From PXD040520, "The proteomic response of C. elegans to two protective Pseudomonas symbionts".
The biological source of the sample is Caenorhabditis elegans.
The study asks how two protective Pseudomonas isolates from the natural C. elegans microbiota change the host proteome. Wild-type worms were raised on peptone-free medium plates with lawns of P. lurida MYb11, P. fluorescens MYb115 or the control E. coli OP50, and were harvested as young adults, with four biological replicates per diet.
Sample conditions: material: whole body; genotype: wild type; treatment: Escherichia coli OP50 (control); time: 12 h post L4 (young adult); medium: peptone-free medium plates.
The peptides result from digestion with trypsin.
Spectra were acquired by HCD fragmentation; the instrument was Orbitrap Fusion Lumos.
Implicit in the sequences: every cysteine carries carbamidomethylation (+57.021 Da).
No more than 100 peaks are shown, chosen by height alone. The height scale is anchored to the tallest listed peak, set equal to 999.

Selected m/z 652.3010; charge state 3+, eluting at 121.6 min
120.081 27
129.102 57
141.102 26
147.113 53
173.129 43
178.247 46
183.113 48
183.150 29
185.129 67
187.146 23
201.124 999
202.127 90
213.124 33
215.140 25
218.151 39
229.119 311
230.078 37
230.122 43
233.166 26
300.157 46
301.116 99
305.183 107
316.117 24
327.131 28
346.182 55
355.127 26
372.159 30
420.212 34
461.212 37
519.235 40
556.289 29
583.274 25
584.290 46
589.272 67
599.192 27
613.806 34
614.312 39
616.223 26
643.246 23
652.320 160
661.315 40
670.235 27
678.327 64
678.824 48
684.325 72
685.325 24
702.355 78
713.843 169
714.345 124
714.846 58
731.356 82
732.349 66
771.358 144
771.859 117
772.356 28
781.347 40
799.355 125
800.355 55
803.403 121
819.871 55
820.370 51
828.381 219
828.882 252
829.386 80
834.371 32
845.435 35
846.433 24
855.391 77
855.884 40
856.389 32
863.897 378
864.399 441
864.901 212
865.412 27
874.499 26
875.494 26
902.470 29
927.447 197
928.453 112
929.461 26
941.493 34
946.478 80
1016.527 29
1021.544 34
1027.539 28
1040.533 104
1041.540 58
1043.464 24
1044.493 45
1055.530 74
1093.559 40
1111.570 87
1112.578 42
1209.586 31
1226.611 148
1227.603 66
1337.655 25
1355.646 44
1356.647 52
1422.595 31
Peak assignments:
| m/z | ion |
|---|---|
| 147.113 | y1 |
| 218.151 | y2 |
| 305.183 | y3 |
| 420.212 | y4 |
| 583.274 | y5 |
| 684.325 | y6 |
| 799.355 | y7 |
| 927.447 | y8 |
| 1040.533 | y9 |
| 1111.570 | y10 |
| 556.289 | y10^2+ |
| 1226.611 | y11 |
| 613.806 | y11^2+ |
| 1355.646 | y12 |
| 678.327 | y12^2+ |
| 713.843 | y13^2+ |
| 771.358 | y14^2+ |
| 828.381 | y15^2+ |
| 863.897 | y16^2+ |
| 229.119 | b2 |
| 300.157 | b3 |
| 129.102 | y1-H2O |
| 781.347 | y7-H2O |
| 1093.559 | y10-H2O |
| 1209.586 | y11-NH3 |
| 819.871 | y15-NH3^2+ |
| 855.391 | y16-NH3^2+ |
| 201.124 | a2 |
| 185.129 | internal LA |
| 230.078 | internal ND |
| 301.116 | internal AND |
| 316.117 | internal DAE |
| 202.127 | a2 iso1 |
| 230.122 | b2 iso1 |
| 614.312 | y11^2+ iso1 |
| 678.824 | y12^2+ iso1 |
| 685.325 | y6 iso1 |
| 714.345 | y13^2+ iso1 |
| 714.846 | y13^2+ iso2 |
| 771.859 | y14^2+ iso1 |
| 772.356 | y14^2+ iso2 |
| 800.355 | y7 iso1 |
| 820.370 | y15-NH3^2+ iso1 |
| 828.882 | y15^2+ iso1 |
| 829.386 | y15^2+ iso2 |
| 864.399 | y16^2+ iso1 |
| 864.901 | y16^2+ iso2 |
| 928.453 | y8 iso1 |
| 929.461 | y8 iso2 |
| 1041.540 | y9 iso1 |
| 1112.578 | y10 iso1 |
| 1227.603 | y11 iso1 |
| 1356.647 | y12 iso1 |
Match: DLANDAEDAIKDTYDSAK
Match probability: 99%
PTMs: none | Chemical formula: C81H127N21O35 | Theoretical neutral mass: 1953.8803 Da | Precursor error: +0.4 ppm | Intensity explained: 75% | Cleavages seen: 16 of 17 | Organism: Caenorhabditis elegans | Neutral mass: 1953.881 Da